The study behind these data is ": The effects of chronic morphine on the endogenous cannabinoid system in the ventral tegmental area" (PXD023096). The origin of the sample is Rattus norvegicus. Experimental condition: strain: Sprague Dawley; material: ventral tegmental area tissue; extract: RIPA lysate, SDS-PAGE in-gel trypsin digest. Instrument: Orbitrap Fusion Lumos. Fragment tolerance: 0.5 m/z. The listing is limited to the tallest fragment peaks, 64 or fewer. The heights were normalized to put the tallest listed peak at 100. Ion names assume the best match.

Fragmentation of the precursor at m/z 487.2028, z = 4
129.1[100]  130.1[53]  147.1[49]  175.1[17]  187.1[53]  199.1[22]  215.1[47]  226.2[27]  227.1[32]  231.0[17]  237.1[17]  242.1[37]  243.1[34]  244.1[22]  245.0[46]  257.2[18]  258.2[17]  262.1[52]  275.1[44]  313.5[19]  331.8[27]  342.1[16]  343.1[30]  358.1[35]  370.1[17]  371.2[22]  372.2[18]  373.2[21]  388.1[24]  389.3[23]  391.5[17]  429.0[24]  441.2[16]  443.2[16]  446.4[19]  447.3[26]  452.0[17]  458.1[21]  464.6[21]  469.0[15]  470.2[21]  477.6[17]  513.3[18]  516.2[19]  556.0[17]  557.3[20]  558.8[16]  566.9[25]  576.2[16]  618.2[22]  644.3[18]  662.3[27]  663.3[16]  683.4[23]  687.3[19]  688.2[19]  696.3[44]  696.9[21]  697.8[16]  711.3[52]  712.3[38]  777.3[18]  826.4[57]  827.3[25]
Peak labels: 147.1 y1 | 275.1 y2 | 662.3 y6 | 331.8 y6²⁺ | 777.3 y7 | 358.1 b3 | 129.1 y1-H2O | 257.2 y2-H2O | 373.2 y3-NH3 | 557.3 y5-H2O | 644.3 y6-H2O | 696.3 y13-H3PO4²⁺ | 215.1 a2 | 576.2 y10²⁺ or b10-H2O²⁺
Candidate peptides:
1) IEDVGS[Phospho]DEEDDSGKDKK (0.90)
Formula: C74H121N20O39P
Calculated mass: 1944.7837 Da
Share of listed intensity explained: 28%
Bonds covered: 5 of 16
Neutral mass: 1944.782 Da
Order not shown by the fragments: I1-D3, V4-D10, S12-D15